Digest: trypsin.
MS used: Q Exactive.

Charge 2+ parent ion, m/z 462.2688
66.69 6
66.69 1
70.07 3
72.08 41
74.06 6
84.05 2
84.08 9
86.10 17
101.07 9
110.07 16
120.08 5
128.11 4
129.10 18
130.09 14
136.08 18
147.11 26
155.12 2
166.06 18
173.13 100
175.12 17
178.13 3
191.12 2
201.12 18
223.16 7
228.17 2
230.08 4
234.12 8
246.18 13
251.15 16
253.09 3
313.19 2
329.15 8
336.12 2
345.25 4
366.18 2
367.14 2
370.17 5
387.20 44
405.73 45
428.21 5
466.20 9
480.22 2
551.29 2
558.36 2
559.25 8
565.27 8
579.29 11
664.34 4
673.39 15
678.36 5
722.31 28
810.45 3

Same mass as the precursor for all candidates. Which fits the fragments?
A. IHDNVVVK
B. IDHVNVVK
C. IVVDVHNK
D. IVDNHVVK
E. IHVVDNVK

Candidate A: IHDNVVVK. For the b and y ions, the match counts are 12 for A, 9 for B, 3 for C, 7 for D and 7 for E.

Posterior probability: 99%
Fragment annotation: {"72.08": "Imm-V", "84.08": "Imm-K-NH3", "86.10": "Imm-L/I", "110.07": "Imm-H", "129.10": "y1-H2O", "130.09": "y1-NH3", "147.11": "y1", "223.16": "a2", "228.17": "y2-H2O", "246.18": "y2", "251.15": "b2", "313.19": "int. NVV", "329.15": "int. DNV", "345.25": "y3", "366.18": "b3", "367.14": "int. HDN", "405.73": "y7++", "428.21": "int. DNVV", "466.20": "int. HDNV", "480.22": "b4", "551.29": "a5", "558.36": "y5", "579.29": "b5", "673.39": "y6", "678.36": "b6", "810.45": "y7"}